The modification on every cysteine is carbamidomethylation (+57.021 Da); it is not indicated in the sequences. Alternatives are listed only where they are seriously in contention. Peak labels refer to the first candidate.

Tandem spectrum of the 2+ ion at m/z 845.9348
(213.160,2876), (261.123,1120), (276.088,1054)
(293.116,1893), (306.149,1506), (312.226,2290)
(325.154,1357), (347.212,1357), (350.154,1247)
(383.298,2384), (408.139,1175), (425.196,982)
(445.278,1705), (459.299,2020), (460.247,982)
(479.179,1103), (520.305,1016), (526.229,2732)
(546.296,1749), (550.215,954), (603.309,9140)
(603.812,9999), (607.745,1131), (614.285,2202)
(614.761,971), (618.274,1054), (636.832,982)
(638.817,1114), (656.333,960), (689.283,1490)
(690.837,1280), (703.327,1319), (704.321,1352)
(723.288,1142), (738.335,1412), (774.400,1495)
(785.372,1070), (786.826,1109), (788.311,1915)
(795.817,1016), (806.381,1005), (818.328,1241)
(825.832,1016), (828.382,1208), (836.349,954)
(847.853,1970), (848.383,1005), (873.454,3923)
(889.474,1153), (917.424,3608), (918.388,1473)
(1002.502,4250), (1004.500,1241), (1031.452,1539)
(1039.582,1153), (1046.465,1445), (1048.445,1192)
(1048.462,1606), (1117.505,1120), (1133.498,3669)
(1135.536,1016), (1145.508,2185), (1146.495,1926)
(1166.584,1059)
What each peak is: y10 = 1133.50 | y8 = 917.42 | b2 = 213.16 | b3 = 312.23 | y9 = 1046.47 | y6 = 703.33 | y7-NH3 = 785.37 | y4 = 460.25
Rank 1: IVVVFSEDVNENQAK (99%)
Elemental formula: C74H119N19O26; Calculated monoisotopic mass: 1689.8574 Da; Precursor error: -1.4 ppm; Intensity explained: 15%; Backbone bonds with an ion: 7 of 14; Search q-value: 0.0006; Taxon: Acetivibrio thermocellus; Residues whose order the peaks leave open: I1-V2, V4-F5, D8-V9, N10-E11, N12-K15

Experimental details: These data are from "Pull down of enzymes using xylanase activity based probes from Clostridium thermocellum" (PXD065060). Organism(s): Acetivibrio thermocellus DSM 2360. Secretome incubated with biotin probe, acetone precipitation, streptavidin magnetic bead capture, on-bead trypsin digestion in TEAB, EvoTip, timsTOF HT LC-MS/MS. The peptides come from proteins digested with trypsin. Data acquired on timsTOF HT.